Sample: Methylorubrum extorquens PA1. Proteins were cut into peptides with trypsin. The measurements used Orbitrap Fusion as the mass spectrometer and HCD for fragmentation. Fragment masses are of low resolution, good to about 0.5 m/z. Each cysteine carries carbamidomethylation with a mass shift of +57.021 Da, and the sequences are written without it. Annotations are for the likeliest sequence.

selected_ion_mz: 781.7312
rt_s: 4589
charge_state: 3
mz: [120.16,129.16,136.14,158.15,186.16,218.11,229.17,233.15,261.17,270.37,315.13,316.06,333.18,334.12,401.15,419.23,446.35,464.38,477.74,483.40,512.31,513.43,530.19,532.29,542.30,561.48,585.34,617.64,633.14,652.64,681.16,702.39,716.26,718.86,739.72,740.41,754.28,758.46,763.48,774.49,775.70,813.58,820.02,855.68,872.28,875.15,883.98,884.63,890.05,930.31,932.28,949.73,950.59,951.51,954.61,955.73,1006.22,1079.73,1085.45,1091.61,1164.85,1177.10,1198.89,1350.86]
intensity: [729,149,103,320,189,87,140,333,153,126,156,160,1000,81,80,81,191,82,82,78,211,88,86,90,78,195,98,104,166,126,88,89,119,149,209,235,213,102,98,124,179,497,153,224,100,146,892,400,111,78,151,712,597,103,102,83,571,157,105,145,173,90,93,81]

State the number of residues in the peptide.
Its length is 22 residues.

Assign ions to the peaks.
{"120.16": "imm(F)", "129.16": "y1-H2O", "158.15": "a2", "186.16": "b2", "218.11": "y2", "315.13": "b3-H2O or y6(2+)", "333.18": "b3", "446.35": "b4", "483.40": "y5-H2O", "775.70": "y15(2+)", "813.58": "y8", "855.68": "y16(2+)", "875.15": "y17-H2O(2+)", "883.98": "y17(2+)", "949.73": "y18(2+)", "950.59": "y9", "951.51": "y9+i", "1006.22": "y19(2+)", "1079.73": "y20(2+)", "1164.85": "y11", "1350.86": "y12"}

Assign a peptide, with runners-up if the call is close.
NAFLMGCAGAWTLHPSQVALAK (prob. 0.98)

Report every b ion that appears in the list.
b2, b3 and b4.

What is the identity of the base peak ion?
m/z: 333.18 | Ion: b3 | Description: the first 3 residues (NAF), charge 1+

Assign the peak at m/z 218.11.
m/z 218.11 is identified as y2, representing the last 2 residues (AK), charge 1+.